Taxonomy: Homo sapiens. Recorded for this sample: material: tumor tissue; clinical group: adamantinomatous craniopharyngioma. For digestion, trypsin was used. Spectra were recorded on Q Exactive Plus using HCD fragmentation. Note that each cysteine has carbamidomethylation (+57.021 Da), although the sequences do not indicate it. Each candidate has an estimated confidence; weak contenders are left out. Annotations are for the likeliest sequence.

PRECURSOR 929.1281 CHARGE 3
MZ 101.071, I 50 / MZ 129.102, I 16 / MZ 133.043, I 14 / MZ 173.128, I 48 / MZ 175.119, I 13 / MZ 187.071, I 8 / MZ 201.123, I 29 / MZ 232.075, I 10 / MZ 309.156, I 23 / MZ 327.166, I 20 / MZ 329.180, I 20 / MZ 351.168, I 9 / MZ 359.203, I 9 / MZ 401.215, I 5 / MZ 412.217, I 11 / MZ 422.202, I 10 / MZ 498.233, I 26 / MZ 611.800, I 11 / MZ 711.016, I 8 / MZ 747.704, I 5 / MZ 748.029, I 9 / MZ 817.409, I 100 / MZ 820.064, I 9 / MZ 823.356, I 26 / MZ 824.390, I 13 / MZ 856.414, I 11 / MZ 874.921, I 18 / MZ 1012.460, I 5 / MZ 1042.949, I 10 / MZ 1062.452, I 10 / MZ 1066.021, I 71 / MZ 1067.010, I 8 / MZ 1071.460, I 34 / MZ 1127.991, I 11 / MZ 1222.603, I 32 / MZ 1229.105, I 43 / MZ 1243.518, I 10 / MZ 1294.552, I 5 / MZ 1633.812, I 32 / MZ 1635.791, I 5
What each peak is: 101.071 = imm. Q; 133.043 = imm. C(cam); 173.128 = a2; 175.119 = y1; 187.071 = int(GE); 201.123 = b2; 232.075 = int(AC); 309.156 = int(QPT-H2O); 327.166 = int(QPT); 329.180 = b3; 401.215 = y3; 412.217 = int(PGEK); 498.233 = int(PWVD); 611.800 = y11++; 817.409 = y15++; 874.921 = y16++; 1012.460 = y9; 1066.021 = y19++; 1222.603 = y11; 1229.105 = y22++; 1633.812 = y15
Leading candidate: TVQPTQPWVDPGEKPLACTAHAPER
Estimated confidence: 90%
PTMs: only the fixed ones; Calculated mass: 2784.3653 Da; Explained intensity: 73%; Protein: Extracellular matrix organizing protein FRAS1 (FRAS1, Q86XX4); Protein positions: 3614-3638; Protein's organism: Homo sapiens; Observed mass: 2784.362 Da; Peptide ends: one end was not made by the enzyme